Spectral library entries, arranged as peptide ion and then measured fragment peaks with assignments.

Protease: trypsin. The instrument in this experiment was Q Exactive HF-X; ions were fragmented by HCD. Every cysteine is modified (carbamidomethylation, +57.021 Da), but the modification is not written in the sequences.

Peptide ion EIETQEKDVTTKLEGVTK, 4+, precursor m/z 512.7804
(102.057, 25%) [a(1)]
(104.055, 10%)
(110.073, 8%)
(120.083, 23%)
(129.068, 20%)
(129.104, 47%) [y(1)-H2O]
(130.088, 10%) [y(1)-NH3]
(136.077, 44%)
(143.120, 11%)
(147.115, 20%) [y(1)]
(175.122, 11%)
(185.095, 9%)
(197.131, 100%)
(212.106, 18%)
(213.090, 9%)
(215.142, 24%) [a(2)]
(217.140, 7%)
(225.126, 14%) [b(2)-H2O]
(230.153, 7%) [y(2)-H2O]
(233.168, 14%)
(248.163, 12%) [y(2)]
(369.099, 8%)
(404.258, 8%) [y(4)]
(488.793, 14%) [y(9)++]
(495.131, 9%)
(504.245, 9%)
(515.341, 15%)
(519.960, 9%)
(520.293, 18%)
(533.300, 9%) [y(5)]
(538.329, 10%) [y(10)++]
(559.648, 32%) [y(15)+++]
(590.656, 13%)
(596.660, 45%)
(602.662, 25%) [y(16)+++]
(646.386, 17%) [y(6)]
(674.373, 8%)
(724.419, 8%) [y(13)++]
(763.370, 8%)
(861.440, 12%)
Conf.: very strong